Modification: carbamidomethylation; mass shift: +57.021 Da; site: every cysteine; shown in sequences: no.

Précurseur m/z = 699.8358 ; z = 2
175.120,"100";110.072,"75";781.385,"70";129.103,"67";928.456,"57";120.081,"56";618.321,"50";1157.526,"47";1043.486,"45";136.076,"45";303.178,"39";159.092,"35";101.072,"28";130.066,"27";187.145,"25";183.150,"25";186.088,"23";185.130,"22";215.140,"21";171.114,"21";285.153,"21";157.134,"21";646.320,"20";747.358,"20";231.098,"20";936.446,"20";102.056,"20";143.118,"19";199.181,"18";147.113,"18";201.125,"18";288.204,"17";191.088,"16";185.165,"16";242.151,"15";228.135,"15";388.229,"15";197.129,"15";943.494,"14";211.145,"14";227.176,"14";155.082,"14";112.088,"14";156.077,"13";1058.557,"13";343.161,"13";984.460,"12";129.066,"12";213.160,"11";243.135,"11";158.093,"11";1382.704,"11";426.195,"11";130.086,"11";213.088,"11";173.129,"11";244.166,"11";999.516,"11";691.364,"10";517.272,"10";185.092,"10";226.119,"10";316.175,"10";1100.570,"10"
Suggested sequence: GALNDFYTEAAAR 99%
Modified residues: none
Molecular formula: C61H91N17O21
Monoisotopic mass: 1397.6575 Da
Precursor error: -0.4 ppm
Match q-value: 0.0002
From protein: Precorrin-2 C(20)-methyltransferase (cobI, A0ABY3Z424)
Residues whose order the peaks leave open: G1-A2
Matched peaks:
175.120,"100" y1;110.072,"75" unassigned;781.385,"70" y7;129.103,"67" unassigned;928.456,"57" y8;120.081,"56" imm(F);618.321,"50" y6;1157.526,"47" y10;1043.486,"45" y9;136.076,"45" imm(Y);303.178,"39" unassigned;159.092,"35" unassigned;101.072,"28" a2;130.066,"27" unassigned;187.145,"25" unassigned;183.150,"25" unassigned;186.088,"23" unassigned;185.130,"22" unassigned;215.140,"21" unassigned;171.114,"21" unassigned;285.153,"21" unassigned;157.134,"21" unassigned;646.320,"20" unassigned;747.358,"20" unassigned;231.098,"20" unassigned;936.446,"20" unassigned;102.056,"20" imm(E);143.118,"19" unassigned;199.181,"18" unassigned;147.113,"18" unassigned;201.125,"18" unassigned;288.204,"17" unassigned;191.088,"16" unassigned;185.165,"16" unassigned;242.151,"15" b3;228.135,"15" unassigned;388.229,"15" y4;197.129,"15" unassigned;943.494,"14" unassigned;211.145,"14" unassigned;227.176,"14" unassigned;155.082,"14" unassigned;112.088,"14" imm(R-NH3);156.077,"13" unassigned;1058.557,"13" unassigned;343.161,"13" internal LND;984.460,"12" unassigned;129.066,"12" b2;213.160,"11" unassigned;243.135,"11" unassigned;158.093,"11" y1-NH3;1382.704,"11" unassigned;426.195,"11" unassigned;130.086,"11" unassigned;213.088,"11" unassigned;173.129,"11" unassigned;244.166,"11" unassigned;999.516,"11" unassigned;691.364,"10" unassigned;517.272,"10" y5;185.092,"10" unassigned;226.119,"10" unassigned;316.175,"10" unassigned;1100.570,"10" unassigned

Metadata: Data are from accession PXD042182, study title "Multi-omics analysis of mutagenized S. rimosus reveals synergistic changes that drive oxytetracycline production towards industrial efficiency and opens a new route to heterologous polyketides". Taxonomy: Streptomyces rimosus subsp. rimosus. Experimental condition: material: cells. Peptides were generated by digestion with trypsin. Instrument for these spectra: Q Exactive HF. Fragment peaks have been charge-reduced to 1+ wherever their charge could be determined.